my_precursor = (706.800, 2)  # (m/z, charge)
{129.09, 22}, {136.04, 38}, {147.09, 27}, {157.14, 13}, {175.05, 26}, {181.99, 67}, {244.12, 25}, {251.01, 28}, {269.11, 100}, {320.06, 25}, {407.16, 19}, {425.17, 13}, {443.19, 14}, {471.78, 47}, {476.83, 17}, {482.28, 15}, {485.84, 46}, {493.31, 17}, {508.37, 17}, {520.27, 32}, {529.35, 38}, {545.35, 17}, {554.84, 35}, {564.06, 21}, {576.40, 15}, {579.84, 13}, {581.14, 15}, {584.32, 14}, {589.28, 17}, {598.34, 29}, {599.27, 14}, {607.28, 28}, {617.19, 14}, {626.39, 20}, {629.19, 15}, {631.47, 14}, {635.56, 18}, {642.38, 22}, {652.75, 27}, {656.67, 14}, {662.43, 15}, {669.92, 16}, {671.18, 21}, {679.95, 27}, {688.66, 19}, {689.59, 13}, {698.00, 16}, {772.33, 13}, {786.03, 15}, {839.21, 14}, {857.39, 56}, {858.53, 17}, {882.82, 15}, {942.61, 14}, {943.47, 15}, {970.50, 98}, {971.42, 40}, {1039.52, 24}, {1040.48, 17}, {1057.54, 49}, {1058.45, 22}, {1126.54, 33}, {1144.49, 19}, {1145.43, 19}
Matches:
1. SEQHGSSSGLSSSY (almost certain, 99%)
PTMs: none | Formula: C56H85N17O26 | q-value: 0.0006 | Organism: Homo sapiens | Observed mass: 1411.585 Da | Peptide ends: one end was not made by the enzyme
Matched peaks: 136.04 immonium Y; 181.99 y1+; 269.11 y2+; 425.17 y4-H2O+; 443.19 y4+; 482.28 b4+; 485.84 b10++; 529.35 b11++; 598.34 a6+; 626.39 b6+; 698.00 parent-H2O++; 772.33 a8+; 857.39 b9+; 858.53 b9+ 13C; 970.50 b10+; 971.42 b10+ 13C; 1039.52 b11-H2O+; 1057.54 b11+; 1058.45 b11+ 13C; 1126.54 b12-H2O+; 1144.49 b12+

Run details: Biological source: Homo sapiens. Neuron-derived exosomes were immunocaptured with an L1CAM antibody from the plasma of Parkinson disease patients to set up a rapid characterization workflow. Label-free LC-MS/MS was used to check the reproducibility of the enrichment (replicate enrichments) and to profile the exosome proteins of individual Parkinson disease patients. Sample details: material: neuron-derived exosomes from blood plasma; clinical group: Parkinson disease; extract: L1CAM immunocapture, S-trap tryptic digest. Digestion protease: trypsin. MS/MS on Orbitrap Fusion, fragmentation by HCD. Low-resolution MS/MS; allow 0.5 m/z on fragment masses.